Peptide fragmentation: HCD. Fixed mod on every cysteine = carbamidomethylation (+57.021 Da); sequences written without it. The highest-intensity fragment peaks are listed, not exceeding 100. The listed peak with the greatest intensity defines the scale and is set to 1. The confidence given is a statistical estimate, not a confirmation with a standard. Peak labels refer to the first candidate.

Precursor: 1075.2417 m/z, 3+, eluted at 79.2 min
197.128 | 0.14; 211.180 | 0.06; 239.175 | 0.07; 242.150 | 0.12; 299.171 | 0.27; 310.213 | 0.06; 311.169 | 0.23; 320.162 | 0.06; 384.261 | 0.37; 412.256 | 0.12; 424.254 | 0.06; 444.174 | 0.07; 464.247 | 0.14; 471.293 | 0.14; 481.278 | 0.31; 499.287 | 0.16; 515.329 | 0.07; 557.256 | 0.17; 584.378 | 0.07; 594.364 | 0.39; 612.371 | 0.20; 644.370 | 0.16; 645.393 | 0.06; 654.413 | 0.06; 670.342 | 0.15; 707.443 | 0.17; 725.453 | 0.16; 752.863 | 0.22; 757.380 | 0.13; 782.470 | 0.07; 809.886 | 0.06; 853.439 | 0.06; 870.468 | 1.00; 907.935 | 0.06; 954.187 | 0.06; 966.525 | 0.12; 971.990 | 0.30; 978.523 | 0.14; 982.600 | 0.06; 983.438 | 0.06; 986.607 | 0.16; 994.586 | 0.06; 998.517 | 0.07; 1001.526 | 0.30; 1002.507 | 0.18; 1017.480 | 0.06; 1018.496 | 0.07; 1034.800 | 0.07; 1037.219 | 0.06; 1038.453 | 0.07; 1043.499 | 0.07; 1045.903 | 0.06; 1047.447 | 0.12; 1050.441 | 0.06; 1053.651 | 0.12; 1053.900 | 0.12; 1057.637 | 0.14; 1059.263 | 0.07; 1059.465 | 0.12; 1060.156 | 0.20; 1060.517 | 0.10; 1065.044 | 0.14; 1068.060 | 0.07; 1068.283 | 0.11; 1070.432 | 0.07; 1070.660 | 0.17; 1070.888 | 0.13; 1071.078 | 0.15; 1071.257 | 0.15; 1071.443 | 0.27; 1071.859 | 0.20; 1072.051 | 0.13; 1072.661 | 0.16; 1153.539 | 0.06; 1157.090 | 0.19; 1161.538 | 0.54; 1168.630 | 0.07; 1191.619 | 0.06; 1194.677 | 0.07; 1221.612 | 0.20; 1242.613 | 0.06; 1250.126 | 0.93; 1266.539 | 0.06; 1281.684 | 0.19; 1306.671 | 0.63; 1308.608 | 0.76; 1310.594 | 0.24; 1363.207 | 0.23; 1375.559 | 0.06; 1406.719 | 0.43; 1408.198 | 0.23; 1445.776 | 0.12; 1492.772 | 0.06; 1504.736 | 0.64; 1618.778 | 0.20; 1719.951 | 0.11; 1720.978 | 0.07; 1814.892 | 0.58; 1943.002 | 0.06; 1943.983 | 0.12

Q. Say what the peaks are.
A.
515.329	y4
644.370	y5 +E
870.468	y7 +PE
1161.538	y9 +CM
1308.608	y10 +F
1504.736	y12 +PV
752.863	y12 2+
1618.778	y13 +N
809.886	y13 2+
1814.892	y15 +PV
907.935	y15 2+
1943.002	y16 +K
971.990	y16 2+
1157.090	y19 2+ +EQI
1221.612	y20 2+ +E
1250.126	y21 2+ +G
1306.671	y22 2+ +L
1363.207	y23 2+ +L
1406.719	y24 2+ +S
242.150	b3 +GIA
299.171	b4 +G
412.256	b5 +L
499.287	b6 +S
612.371	b7 +L
725.453	b8 +L
782.470	b9 +G
1168.630	b12 +EEQ
1281.684	b13 +I
1719.951	b17
853.439	y7-NH3
481.278	b6-H2O
594.364	b7-H2O
707.443	b8-H2O
384.261	a5
471.293	a6
584.378	a7
197.128	int PV
311.169	int PVN
444.174	int GEEQ

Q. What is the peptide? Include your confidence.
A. GIAGLSLLGEEQIKPVNPVFCMPEEVLQR [almost certain, 99%]